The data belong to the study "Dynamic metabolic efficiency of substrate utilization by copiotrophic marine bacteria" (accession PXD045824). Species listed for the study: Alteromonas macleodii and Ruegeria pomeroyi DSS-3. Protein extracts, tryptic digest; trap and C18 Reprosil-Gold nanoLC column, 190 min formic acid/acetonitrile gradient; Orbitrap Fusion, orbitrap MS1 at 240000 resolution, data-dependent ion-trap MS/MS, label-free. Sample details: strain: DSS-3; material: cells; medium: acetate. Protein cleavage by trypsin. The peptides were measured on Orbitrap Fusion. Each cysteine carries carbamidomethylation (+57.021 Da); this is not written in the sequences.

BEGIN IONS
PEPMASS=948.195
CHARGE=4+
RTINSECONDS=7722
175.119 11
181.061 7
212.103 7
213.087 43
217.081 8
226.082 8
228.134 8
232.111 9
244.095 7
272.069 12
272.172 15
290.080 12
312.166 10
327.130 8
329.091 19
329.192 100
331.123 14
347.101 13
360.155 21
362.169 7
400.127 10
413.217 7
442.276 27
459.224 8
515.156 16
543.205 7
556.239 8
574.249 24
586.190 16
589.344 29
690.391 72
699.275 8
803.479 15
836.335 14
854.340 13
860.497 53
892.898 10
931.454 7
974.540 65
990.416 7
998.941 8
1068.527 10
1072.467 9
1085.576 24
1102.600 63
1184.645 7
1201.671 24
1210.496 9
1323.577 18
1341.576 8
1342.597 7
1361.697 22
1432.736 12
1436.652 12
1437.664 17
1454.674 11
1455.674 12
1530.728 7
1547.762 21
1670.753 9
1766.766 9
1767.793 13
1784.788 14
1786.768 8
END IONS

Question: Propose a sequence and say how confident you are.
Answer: ECGADAIHPGYGLLSENPDFVDACVQNGITFIGPR
Assignment confidence: 99%

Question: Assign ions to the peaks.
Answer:
ion	m/z
y3	329.192
y6	690.391
y9	974.540
y10	1102.600
y8	860.497
internal PD	213.087
y5	589.344
y4	442.276
internal PDFVD	574.249
y11	1201.671
y10-NH3	1085.576
y12	1361.697
internal PDF	360.155
y14	1547.762
b3-H2O	329.091
b13-H2O	1323.577
b14-H2O isotope	1437.664
b5-H2O	515.156
b6-H2O	586.190
y2	272.172
y7	803.479
internal SEN	331.123
b17	1784.788
b8-H2O	836.335
b3	347.101
b8	854.340
b2-H2O	272.069
b14 isotope	1455.674
y13	1432.736
b2	290.080
b14-H2O	1436.652
b14	1454.674
y1	175.119
b17²⁺	892.898
b4-H2O	400.127
y3-NH3	312.166
b16	1670.753
b20²⁺	1072.467
b17-H2O	1766.766
b12-H2O	1210.496
b19²⁺	998.941
b7-H2O	699.275
internal PDFV	459.224
internal VQ	228.134
b13	1341.576
internal SE	217.081
internal NPD	327.130
internal DFV	362.169
internal NP	212.103
b10-H2O	990.416
internal QNGI	413.217
y14-NH3	1530.728
y11-NH3	1184.645